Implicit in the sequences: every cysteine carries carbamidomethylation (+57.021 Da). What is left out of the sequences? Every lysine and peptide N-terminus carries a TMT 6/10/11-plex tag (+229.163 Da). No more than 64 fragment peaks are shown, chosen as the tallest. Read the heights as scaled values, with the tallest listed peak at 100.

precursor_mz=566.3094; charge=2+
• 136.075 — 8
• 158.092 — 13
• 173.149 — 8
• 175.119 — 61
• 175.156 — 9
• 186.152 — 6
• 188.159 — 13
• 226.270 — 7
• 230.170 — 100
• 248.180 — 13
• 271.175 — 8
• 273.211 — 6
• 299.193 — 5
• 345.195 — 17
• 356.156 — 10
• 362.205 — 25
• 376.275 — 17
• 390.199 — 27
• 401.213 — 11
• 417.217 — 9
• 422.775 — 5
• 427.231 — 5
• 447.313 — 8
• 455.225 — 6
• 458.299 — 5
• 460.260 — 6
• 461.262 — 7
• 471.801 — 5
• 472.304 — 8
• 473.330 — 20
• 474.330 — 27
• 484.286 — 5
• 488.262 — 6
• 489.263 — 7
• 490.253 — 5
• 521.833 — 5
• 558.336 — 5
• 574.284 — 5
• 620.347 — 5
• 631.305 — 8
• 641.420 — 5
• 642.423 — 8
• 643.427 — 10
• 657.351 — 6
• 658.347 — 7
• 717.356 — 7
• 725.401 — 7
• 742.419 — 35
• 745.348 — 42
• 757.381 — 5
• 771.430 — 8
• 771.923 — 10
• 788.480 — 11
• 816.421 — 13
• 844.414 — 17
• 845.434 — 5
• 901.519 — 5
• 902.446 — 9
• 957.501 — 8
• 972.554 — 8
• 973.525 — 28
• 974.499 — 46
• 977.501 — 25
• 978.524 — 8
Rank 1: CPSGNVLR
Estimated confidence: 99%
Modifications: only the fixed ones
Formula: C44[13C]4H83N14[15N]O14S
Calculated monoisotopic mass: 1130.6069 Da
Error: -2.4 ppm
Intensity explained: 46%
Cleavages seen: 6 of 7
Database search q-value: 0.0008
From protein: UBX domain-containing protein 8 (UBXN8, O00124)
Protein positions: 198-205
Precursor neutral mass: 1130.604 Da
Order not fixed by the main ion series: P2-S3
Annotation: y1 175.12, y5 558.34, y7 742.42, b1 390.20, b3 574.28, b4 631.31, b5 745.35, b6 844.41, b7 957.50, y1-NH3 158.09, y2-NH3 271.18, y4-NH3 484.29, a1 362.21, a5 717.36, a6 816.42, int(PSGN) 356.16, int(PSGNV) 455.23, whole tag 230.17

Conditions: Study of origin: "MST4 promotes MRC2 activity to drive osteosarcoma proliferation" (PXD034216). Sample source (organism): Homo sapiens. Experimental condition: strain: SaOS-2; material: osteosarcoma cells; tmt mix: MST4 overexpression and empty vector control, three replicates each. For digestion, trypsin was used. Run on Orbitrap Fusion, fragmented with HCD.